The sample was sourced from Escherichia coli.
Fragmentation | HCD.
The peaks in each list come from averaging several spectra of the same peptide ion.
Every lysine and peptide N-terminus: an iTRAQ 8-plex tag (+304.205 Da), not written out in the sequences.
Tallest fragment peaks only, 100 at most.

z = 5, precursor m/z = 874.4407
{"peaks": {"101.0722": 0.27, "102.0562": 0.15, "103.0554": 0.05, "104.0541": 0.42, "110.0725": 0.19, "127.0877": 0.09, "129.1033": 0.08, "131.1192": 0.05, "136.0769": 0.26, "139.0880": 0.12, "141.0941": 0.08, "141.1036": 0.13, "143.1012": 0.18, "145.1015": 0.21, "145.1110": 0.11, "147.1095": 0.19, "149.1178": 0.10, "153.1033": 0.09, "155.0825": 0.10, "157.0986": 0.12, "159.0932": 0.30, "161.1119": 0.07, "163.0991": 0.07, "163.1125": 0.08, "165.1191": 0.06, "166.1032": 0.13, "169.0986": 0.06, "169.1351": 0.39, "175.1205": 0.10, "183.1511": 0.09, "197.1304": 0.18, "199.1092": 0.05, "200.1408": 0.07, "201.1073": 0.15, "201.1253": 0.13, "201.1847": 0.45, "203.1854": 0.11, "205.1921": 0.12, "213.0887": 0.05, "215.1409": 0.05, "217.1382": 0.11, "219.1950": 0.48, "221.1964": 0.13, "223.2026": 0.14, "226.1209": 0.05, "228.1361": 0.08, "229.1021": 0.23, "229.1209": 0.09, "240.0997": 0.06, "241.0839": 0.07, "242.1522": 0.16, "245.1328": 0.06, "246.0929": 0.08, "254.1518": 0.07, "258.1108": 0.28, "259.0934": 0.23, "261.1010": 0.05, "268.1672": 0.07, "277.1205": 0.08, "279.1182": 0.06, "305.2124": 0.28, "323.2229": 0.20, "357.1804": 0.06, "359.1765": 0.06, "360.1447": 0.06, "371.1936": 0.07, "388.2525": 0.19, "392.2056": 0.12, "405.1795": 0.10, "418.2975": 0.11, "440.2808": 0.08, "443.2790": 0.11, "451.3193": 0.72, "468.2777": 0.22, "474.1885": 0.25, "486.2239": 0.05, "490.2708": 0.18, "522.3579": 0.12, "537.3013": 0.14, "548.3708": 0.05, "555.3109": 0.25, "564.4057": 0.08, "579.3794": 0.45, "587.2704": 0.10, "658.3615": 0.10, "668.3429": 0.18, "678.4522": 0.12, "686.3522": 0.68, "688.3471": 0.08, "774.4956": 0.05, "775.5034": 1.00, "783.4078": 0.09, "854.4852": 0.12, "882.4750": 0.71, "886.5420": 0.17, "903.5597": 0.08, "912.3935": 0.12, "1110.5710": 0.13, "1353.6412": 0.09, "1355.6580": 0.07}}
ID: YSMPVPMMNIINGGEHADNNVDIQEFMIQPVGAK
Certainty: 90%
Mods: only the fixed ones
Formula: C177[13C]14H303N49[15N]2O57S4
Calculated mass: 4367.1672 Da
Protein's organism: Escherichia coli
Peak assignments:
101.0722 → immonium Q
102.0562 → immonium E
104.0541 → immonium M
110.0725 → immonium H
136.0769 → immonium Y
228.1361 → internal-VGA
254.1518 → internal-PVG
305.2124 → intact tag
357.1804 → internal-DIQ
359.1765 → internal-MNI
360.1447 → internal-PMM
371.1936 → internal-IQE
388.2525 → y5(2+)
392.2056 → internal-FMI
405.1795 → internal-QEF
440.2808 → a1
451.3193 → y1
468.2777 → b1
474.1885 → internal-PMMN
486.2239 → internal-DIQE
522.3579 → y2
537.3013 → b2-H2O
555.3109 → b2
579.3794 → y3
587.2704 → internal-PMMNI
658.3615 → a3
668.3429 → b3-H2O
678.4522 → y4
686.3522 → b3
775.5034 → y5
783.4078 → b4
854.4852 → a5
882.4750 → b5
886.5420 → y6-NH3
903.5597 → y6
1110.5710 → b7
1355.6580 → b9